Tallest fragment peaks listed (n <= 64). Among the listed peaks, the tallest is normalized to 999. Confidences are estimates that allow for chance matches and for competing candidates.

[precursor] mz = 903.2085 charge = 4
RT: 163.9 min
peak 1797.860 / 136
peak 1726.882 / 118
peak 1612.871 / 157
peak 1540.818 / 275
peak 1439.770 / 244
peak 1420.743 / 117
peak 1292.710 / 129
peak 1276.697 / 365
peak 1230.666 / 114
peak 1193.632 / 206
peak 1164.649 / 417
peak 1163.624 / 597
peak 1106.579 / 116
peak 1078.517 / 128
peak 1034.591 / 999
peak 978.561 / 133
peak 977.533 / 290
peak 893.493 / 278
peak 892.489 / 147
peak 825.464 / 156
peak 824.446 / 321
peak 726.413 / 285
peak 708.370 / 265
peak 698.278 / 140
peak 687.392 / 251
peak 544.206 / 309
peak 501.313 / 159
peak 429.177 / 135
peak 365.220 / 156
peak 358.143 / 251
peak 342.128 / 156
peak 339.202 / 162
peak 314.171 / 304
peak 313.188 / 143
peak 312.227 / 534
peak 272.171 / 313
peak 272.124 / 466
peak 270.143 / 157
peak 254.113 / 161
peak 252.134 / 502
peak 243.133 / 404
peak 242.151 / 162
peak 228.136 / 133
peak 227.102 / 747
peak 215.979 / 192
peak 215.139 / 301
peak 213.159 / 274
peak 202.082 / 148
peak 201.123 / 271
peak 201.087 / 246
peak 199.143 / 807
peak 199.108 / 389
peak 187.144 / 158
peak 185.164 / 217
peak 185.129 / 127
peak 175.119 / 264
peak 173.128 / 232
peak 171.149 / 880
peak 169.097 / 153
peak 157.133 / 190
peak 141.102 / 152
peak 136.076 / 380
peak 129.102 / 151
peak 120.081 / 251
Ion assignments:
* 1034.591 = y8
* 171.149 = a2
* 199.143 = b2
* 1163.624 = y9
* 312.227 = b3
* 252.134 = internal PAT-H2O
* 136.076 = Imm-Y
* 1276.697 = y10
* 824.446 = y6
* 544.206 = internal PEMAD
* 977.533 = b10-H2O
* 726.413 = b7
* 1540.818 = y12
* 175.119 = y1
* 358.143 = internal PEM
* 687.392 = y5
* 1439.770 = y11
* 501.313 = y4
* 270.143 = internal PAT
* 342.128 = internal DPE
* 313.188 = y7^3
* 429.177 = internal PEMA
* 1726.882 = y14
Top hit: VVLVNSNPATIMTDPEMADATYIEPIHWQVVR (0.90)
Modified residues: none; Calculated monoisotopic mass: 3608.8007 Da; Error: +1.2 ppm; Backbone bonds with an ion: 14 of 31; From protein: Carbamoyl phosphate synthase large chain (carB, B4F2U1); Location: 44-75; Measured neutral mass: 3608.805 Da; Order not shown by the fragments: V4-N7, P8-A18, D19-A20, Q29-V31

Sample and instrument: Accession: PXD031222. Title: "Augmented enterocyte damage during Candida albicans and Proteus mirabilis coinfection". The study's record names Candida albicans and Proteus mirabilis HI4320. Recorded for this sample: strain: HI4320; medium: KBM cell culture medium; treatment: none (unconditioned medium); time: 5 h. For digestion, trypsin was used. Data were collected on Q Exactive HF.